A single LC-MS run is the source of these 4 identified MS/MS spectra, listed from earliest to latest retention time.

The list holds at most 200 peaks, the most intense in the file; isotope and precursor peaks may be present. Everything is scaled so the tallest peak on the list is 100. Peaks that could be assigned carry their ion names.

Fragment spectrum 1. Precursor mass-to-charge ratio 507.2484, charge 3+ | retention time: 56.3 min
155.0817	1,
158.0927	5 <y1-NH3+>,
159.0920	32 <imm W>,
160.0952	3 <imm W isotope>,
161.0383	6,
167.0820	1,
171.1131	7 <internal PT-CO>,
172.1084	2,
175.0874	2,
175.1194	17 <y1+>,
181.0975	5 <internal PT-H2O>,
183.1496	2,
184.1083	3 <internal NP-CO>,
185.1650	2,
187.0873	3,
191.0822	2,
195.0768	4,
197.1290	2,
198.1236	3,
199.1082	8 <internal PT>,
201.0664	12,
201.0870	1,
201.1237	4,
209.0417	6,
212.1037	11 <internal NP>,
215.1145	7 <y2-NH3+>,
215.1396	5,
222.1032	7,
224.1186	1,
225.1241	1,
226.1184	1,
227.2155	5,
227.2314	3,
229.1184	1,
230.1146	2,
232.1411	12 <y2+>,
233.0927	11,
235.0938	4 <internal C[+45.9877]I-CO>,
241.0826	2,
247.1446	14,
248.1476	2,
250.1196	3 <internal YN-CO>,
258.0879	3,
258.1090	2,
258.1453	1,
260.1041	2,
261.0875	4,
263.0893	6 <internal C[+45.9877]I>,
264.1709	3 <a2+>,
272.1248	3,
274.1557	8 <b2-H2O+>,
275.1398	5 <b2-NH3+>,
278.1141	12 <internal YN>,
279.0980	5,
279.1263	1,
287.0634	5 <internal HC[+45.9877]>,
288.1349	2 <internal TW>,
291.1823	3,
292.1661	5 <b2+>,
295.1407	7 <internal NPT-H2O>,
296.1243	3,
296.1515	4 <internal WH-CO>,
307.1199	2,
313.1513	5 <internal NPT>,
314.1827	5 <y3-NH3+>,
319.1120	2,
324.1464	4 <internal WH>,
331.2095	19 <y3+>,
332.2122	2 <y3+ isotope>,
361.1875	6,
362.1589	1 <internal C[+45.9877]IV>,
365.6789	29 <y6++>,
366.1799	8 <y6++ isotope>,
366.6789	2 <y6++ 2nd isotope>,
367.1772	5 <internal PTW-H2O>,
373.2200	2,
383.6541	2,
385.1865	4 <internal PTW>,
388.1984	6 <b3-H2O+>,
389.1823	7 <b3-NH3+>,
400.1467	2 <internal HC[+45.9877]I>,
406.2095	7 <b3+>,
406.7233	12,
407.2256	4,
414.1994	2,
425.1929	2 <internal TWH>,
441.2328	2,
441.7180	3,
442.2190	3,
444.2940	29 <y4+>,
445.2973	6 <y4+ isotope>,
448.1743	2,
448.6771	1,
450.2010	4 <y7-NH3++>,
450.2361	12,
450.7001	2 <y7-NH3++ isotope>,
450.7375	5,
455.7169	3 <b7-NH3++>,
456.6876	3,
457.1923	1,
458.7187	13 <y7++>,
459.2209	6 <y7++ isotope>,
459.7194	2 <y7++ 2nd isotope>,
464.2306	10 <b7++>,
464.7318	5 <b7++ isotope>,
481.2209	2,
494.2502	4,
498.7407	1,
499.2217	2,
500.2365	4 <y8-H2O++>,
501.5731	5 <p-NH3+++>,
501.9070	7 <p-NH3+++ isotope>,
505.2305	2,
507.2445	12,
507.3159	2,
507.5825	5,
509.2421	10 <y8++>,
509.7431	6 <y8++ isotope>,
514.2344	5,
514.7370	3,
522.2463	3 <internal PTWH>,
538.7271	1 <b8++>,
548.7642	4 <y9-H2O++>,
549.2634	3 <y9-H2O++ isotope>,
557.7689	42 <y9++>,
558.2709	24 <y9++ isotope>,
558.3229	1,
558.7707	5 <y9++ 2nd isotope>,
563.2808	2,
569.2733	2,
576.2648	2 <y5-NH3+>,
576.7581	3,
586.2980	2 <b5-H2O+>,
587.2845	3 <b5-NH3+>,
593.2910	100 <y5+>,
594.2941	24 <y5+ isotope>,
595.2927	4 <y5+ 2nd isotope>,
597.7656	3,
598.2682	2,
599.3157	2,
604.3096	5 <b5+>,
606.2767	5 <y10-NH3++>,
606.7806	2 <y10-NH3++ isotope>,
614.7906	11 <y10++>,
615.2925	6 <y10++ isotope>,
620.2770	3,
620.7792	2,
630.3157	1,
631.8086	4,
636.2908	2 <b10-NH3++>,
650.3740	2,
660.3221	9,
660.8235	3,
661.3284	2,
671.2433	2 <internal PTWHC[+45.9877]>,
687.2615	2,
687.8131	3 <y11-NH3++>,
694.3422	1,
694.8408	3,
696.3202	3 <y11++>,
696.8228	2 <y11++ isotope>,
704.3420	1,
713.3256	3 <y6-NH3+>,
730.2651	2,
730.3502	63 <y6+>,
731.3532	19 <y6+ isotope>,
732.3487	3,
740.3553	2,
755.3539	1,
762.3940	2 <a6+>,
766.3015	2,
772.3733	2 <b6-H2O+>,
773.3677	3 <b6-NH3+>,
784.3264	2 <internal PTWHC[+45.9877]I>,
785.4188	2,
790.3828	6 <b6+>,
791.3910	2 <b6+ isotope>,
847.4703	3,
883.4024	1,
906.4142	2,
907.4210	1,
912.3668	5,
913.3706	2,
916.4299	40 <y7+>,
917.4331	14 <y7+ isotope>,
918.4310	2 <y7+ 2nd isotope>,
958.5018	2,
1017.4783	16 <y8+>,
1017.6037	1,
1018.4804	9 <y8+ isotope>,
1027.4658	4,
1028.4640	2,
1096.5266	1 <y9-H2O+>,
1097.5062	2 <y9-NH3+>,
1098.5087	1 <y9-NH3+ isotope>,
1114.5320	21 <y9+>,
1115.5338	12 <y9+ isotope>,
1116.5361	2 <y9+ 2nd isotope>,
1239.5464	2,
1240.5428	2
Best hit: KYNPTWHC[+45.9877]IVGR
Estimated confidence: good
Not ruled out: none

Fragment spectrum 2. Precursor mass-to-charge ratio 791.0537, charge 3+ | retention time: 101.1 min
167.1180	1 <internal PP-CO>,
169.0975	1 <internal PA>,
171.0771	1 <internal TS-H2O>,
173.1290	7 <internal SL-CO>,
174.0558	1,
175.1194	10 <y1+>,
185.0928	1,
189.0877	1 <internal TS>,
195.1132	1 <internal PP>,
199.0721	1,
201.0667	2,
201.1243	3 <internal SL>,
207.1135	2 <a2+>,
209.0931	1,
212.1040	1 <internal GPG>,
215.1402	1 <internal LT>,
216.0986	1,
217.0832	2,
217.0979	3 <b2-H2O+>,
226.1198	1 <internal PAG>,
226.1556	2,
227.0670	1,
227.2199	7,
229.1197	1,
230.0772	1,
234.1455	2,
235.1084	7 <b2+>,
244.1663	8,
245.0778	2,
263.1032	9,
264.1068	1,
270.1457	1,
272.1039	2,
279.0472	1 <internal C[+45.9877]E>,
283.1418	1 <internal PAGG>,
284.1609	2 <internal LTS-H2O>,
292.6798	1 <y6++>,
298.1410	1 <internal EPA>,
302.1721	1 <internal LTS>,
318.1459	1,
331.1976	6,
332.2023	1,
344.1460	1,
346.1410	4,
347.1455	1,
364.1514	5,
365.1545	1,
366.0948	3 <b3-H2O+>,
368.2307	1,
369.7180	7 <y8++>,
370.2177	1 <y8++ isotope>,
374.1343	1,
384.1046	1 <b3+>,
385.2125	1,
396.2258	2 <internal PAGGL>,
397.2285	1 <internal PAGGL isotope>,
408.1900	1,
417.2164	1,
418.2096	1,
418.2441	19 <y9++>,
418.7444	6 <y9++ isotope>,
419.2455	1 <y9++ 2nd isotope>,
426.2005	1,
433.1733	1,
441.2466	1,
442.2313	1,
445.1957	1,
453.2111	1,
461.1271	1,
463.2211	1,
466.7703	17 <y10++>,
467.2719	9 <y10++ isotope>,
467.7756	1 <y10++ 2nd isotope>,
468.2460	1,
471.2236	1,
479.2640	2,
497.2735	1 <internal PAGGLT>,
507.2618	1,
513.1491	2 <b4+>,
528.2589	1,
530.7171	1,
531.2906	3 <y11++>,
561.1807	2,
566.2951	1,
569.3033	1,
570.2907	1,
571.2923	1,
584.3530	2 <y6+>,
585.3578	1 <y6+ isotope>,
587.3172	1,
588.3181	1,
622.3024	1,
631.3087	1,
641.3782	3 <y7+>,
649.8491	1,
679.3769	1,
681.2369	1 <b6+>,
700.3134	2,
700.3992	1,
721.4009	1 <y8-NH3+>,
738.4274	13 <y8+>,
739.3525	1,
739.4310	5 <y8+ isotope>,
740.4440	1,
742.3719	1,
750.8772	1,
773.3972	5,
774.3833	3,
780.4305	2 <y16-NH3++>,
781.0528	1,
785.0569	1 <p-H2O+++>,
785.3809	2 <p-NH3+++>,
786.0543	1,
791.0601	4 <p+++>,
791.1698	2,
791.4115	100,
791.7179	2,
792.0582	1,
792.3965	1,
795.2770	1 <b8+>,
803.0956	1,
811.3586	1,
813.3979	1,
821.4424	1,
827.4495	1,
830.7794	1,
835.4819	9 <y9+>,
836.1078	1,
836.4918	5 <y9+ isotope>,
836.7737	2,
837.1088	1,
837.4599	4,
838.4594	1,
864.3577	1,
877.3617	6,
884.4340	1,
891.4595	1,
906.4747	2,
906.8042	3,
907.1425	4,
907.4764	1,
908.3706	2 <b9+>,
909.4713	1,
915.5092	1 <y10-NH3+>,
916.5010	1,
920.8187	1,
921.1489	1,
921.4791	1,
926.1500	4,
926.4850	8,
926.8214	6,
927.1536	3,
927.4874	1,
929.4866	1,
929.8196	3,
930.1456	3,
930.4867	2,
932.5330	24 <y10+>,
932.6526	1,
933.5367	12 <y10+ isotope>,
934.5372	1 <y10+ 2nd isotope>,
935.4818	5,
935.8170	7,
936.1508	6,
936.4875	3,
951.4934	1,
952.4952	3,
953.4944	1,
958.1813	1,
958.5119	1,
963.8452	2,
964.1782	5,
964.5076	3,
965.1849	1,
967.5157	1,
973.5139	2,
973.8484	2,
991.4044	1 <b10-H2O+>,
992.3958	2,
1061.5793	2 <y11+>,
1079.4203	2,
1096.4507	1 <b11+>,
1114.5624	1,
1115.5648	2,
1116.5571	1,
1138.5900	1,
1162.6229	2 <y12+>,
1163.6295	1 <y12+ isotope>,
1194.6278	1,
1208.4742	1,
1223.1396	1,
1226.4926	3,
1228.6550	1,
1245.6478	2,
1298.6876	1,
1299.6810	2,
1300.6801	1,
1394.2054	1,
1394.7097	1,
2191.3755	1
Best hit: FSC[+45.9877]EPAGGLTSLTEPPPGPGVGVR
Estimated confidence: good
Not ruled out: none
Species: Danio rerio

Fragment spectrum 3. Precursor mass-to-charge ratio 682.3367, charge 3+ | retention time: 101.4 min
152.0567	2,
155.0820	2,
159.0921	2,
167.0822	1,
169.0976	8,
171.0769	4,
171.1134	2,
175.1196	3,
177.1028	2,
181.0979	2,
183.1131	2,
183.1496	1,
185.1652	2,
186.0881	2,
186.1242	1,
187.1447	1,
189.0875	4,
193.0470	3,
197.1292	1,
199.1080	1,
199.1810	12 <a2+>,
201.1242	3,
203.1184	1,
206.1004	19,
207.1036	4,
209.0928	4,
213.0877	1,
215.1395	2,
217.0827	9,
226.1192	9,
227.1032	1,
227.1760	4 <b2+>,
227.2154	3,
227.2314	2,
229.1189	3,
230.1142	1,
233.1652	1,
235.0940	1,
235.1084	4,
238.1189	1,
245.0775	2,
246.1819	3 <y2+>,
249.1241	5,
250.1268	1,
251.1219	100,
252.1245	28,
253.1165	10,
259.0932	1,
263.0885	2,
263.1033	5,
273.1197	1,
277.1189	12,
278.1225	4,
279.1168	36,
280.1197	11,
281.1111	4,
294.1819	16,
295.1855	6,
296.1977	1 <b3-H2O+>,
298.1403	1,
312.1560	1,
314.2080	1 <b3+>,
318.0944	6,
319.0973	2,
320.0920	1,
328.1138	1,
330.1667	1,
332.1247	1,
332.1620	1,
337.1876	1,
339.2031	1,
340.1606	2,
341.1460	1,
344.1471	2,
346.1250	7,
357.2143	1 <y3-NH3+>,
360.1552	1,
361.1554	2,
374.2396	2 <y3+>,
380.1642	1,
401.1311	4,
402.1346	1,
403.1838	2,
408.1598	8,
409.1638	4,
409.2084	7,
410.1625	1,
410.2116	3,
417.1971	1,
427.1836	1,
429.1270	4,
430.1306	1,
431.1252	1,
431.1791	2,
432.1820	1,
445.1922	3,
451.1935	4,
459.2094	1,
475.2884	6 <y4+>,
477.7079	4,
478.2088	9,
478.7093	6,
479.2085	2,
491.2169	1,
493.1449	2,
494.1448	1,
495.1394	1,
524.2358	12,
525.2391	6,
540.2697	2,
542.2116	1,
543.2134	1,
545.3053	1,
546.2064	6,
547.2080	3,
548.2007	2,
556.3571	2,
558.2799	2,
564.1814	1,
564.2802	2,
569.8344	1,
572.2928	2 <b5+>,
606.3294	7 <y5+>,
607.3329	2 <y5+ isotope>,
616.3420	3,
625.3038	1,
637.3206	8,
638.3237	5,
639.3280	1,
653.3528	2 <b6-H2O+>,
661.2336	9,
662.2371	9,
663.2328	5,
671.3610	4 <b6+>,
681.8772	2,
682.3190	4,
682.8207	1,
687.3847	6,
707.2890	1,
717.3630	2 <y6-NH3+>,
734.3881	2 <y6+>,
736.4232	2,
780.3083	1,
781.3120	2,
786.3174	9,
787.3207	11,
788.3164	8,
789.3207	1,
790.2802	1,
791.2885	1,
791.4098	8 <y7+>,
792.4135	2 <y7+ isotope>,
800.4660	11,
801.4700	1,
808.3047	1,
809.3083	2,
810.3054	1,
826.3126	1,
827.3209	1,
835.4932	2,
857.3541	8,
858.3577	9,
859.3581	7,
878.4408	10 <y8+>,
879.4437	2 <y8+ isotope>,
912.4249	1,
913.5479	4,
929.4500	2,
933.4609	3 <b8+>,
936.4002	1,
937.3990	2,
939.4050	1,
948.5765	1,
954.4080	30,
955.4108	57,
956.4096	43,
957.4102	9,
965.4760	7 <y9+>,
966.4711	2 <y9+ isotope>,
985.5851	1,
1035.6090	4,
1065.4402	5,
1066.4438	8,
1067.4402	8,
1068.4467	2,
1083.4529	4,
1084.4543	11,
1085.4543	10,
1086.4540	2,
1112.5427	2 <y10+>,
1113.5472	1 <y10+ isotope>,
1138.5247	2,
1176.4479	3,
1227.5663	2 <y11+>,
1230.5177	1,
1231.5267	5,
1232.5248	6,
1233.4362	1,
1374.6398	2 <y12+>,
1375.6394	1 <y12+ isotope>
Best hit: LLSEEVFDFSSGQMTQVK
Estimated confidence: good
Not ruled out: none
PTMs: none
Precursor error: +2.9 ppm

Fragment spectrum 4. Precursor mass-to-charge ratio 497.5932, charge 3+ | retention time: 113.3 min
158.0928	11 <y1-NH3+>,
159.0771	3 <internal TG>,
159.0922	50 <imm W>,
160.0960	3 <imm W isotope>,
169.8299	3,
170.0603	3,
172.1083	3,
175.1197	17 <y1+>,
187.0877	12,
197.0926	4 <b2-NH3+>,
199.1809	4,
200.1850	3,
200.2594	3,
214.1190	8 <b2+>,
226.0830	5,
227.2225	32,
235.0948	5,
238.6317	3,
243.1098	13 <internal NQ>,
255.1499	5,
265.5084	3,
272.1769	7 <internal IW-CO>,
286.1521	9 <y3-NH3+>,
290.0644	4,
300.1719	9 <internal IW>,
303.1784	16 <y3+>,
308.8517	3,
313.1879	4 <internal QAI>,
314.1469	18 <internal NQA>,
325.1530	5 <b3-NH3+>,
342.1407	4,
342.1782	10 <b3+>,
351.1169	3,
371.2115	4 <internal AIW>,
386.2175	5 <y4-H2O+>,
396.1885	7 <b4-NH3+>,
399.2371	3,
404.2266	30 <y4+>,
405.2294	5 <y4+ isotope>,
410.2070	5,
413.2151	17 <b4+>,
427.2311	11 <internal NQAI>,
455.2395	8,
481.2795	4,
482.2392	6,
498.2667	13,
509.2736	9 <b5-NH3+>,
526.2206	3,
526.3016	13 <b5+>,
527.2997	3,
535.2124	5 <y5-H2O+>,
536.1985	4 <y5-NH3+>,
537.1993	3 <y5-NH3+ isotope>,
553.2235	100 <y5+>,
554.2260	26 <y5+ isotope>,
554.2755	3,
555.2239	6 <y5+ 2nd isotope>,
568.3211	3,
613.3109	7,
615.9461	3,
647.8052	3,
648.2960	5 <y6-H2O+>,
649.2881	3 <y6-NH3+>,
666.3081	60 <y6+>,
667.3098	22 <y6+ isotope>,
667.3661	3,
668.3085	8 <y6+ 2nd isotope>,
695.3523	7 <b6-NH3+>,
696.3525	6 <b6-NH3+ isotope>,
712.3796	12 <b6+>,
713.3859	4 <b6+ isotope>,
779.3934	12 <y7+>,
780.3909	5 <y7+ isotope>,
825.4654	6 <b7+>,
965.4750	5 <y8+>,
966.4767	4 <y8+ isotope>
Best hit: VNQAIWLLC[+45.9877]TGAR
Estimated confidence: good
Not ruled out: none
Species: Danio rerio

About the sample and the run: The specimen is from Danio rerio. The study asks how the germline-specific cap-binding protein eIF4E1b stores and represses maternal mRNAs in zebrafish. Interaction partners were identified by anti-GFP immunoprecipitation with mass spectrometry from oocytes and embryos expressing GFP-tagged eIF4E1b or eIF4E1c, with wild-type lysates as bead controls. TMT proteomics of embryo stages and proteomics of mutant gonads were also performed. Digested with trypsin. Fragmented using HCD.